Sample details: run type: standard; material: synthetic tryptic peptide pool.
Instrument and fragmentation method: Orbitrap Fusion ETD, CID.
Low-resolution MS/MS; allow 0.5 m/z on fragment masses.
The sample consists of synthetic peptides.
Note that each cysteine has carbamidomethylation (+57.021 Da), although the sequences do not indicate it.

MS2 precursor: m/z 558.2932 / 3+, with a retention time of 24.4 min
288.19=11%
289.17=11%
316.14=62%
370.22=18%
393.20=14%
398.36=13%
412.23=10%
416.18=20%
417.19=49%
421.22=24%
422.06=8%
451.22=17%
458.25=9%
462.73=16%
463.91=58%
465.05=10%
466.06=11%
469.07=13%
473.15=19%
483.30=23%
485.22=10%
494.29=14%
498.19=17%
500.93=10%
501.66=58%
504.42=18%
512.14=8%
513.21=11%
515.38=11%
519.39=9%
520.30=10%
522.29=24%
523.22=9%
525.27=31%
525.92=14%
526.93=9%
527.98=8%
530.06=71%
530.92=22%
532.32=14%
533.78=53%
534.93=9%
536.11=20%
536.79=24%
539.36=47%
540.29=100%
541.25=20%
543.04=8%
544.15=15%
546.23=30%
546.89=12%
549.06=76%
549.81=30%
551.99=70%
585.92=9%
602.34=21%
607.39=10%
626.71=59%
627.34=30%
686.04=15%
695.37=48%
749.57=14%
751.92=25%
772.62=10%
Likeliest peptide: VALHWAAGAGHEQAVR 0.99
Chemical formula: C74H113N25O20; Monoisotopic mass: 1671.8594 Da; Mass error: -1.0 ppm; Matched intensity: 27%; Bond coverage: 8 of 15; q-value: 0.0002; Stretches of unproven order: V1-A2, G8-H11, Q13-R16
Annotation: b4 at 421.22 | b4 isotope at 422.06 | y9++ at 462.73 | y13+++ at 463.91 | y4 at 473.15 | y10++ at 498.19 | y14+++ at 501.66 | y11++ at 533.78 | y5 at 602.34 | b5 at 607.39 | y12++ at 626.71 | y13++ at 695.37 | y14++ at 751.92